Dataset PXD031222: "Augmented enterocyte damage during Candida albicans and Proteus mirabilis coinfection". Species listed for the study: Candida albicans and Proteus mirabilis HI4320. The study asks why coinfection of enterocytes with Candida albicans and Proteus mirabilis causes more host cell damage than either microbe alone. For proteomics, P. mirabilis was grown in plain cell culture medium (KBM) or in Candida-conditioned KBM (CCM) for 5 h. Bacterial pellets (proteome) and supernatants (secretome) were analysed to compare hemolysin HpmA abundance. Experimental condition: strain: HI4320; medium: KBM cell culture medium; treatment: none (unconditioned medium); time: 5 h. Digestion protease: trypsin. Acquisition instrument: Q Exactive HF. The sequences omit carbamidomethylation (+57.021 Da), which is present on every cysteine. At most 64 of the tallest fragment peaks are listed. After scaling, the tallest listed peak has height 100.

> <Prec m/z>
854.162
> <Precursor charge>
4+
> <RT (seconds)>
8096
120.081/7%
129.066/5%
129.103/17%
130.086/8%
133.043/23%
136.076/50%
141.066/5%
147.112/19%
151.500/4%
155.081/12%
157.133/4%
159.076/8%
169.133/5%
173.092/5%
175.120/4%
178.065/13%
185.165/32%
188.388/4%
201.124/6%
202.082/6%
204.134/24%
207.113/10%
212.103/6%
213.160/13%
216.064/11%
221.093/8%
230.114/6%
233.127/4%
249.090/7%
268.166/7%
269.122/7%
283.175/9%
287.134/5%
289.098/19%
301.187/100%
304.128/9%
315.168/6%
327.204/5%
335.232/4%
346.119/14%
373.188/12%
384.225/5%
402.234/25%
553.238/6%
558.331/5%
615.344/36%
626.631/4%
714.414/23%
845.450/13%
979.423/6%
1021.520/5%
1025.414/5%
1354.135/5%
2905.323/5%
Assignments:
120.081,immonium F
129.103,y1-H2O
130.086,y1-NH3
133.043,immonium C(cam)
136.076,immonium Y
141.066,internal-TG-H2O
147.112,y1
155.081,internal-PG
159.076,internal-TG
185.165,a2
201.124,internal-VT
204.134,y2
212.103,internal-TQ-H2O
213.160,b2
221.093,internal-YG
230.114,internal-TQ
269.122,internal-QGT-H2O
283.175,y3-H2O
287.134,internal-QGT
289.098,internal-CQ
301.187,y3
315.168,internal-GGVT
346.119,internal-CQG
373.188,b3
384.225,y4-H2O
402.234,y4
615.344,y7
714.414,y8
845.450,y9
Ranking: {"VICQGFTGSQGTFHSEQAIAYGTQMVGGVTPGK": "fairly confident, 90%"}
Elemental formula: C148H229N41O48S2; Calculated monoisotopic mass: 3412.6180 Da; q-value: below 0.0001; Source protein: Succinate--CoA ligase [ADP-forming] subunit alpha (sucD, B4ESR2); Location: 11-43; Precursor neutral mass: 3412.619 Da